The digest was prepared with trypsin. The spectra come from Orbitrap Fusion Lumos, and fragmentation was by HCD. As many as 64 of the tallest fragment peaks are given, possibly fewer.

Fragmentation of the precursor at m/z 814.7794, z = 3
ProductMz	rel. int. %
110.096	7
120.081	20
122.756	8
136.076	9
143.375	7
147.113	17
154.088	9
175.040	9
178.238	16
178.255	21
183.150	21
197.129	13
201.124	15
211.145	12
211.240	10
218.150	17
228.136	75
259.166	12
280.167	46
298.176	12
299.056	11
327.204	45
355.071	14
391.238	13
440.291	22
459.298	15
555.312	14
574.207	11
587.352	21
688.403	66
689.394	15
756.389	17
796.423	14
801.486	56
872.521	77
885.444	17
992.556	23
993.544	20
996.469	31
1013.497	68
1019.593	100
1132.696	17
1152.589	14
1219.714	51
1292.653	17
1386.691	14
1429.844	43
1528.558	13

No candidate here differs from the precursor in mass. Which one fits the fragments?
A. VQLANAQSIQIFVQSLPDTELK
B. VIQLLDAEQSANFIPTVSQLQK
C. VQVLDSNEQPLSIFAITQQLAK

Best fit: C

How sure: very strong, 99%
Identified fragments:
mz,ion
1019.593,y(9)
872.521,y(8)
228.136,b(2)
1013.497,b(9)
688.403,y(6)
801.486,y(7)
1219.714,y(11)
280.167,int. PLS-H2O
327.204,b(3)
1429.844,y(13)
996.469,b(9)-NH3
440.291,b(4)
587.352,y(5)
183.150,int. PL-CO
120.081,imm. F
756.389,b(7)
885.444,b(8)
218.150,y(2)
1292.653,b(12)-H2O
147.113,y(1)
201.124,y(2)-NH3
459.298,y(4)
555.312,b(5)
298.176,int. PLS
211.145,int. PL